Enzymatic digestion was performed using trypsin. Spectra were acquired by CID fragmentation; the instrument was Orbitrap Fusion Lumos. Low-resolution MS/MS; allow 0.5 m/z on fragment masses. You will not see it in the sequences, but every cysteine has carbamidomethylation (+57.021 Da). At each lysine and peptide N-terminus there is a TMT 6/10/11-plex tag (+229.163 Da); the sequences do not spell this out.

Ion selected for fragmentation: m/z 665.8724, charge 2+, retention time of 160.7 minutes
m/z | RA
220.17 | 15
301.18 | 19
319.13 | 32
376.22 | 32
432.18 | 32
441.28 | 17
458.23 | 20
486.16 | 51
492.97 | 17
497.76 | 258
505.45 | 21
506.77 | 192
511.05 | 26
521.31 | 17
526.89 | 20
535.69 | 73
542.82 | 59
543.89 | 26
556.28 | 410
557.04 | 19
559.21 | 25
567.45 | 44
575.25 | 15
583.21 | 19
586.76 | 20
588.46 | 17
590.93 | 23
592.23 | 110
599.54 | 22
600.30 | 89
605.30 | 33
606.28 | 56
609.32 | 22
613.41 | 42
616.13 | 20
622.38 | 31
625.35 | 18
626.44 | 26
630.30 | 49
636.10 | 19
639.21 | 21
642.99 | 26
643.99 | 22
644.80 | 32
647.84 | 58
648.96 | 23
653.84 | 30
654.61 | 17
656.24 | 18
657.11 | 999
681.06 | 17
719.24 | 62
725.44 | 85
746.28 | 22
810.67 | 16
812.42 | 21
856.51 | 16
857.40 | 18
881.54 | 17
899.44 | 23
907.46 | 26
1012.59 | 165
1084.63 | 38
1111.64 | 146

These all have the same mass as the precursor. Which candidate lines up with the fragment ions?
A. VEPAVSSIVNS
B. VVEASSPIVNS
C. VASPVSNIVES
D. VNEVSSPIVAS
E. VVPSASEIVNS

A, that is, VEPAVSSIVNS. b and y ions with a match: 11 for A, 8 for B, 1 for C, 1 for D and 8 for E.

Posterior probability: 99%
Explained peaks: 319.13 [y3], 432.18 [y4], 606.28 [y6], 609.32 [b4-NH3], 626.44 [b4], 657.11 [precursor-H2O 2+], 725.44 [b5], 812.42 [b6], 899.44 [b7], 1012.59 [b8], 1111.64 [b9]